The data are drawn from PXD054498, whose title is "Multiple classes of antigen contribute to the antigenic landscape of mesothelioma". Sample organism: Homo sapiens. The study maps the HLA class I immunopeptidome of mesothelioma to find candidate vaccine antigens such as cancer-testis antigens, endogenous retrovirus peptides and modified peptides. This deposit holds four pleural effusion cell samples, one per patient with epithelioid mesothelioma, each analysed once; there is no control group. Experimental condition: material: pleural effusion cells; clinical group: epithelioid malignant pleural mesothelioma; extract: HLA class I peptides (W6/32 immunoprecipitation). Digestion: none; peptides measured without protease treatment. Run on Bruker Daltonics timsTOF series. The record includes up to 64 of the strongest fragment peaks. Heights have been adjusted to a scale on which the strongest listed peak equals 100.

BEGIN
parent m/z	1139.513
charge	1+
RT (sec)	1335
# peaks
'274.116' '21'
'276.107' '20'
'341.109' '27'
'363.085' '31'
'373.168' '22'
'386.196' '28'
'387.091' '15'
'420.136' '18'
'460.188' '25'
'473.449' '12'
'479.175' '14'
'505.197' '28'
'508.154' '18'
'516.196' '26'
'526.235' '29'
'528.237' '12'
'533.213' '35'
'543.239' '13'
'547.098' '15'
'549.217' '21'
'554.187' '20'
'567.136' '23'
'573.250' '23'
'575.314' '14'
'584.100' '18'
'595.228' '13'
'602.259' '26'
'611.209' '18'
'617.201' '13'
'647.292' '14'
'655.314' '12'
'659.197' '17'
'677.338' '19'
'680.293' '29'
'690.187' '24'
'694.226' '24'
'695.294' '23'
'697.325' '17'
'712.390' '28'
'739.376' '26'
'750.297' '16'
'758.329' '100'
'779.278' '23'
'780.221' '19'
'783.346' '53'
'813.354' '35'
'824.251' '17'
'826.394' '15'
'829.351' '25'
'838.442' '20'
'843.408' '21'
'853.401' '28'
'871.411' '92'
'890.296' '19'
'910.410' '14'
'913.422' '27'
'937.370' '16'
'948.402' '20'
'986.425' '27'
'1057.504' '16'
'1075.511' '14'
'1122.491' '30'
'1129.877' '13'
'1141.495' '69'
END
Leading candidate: NELESGQISY, fairly confident, 90%
Mods: none
Elemental formula: C48H74N12O20
Monoisotopic mass: 1138.5142 Da
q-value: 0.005
From protein: Desmoplakin (DSP, P15924)
Residues: 2234-2243
Organism: Homo sapiens
Precursor neutral mass: 1138.506 Da
Residues the ladder does not order: N1-L3, E4-S5, G6-Q7, S9-Y10
Peak assignments: 758.329 = b7 | 871.411 = b8 | 783.346 = y7 | 1122.491 = precursor-17 | 853.401 = b8-18 | 573.250 = b5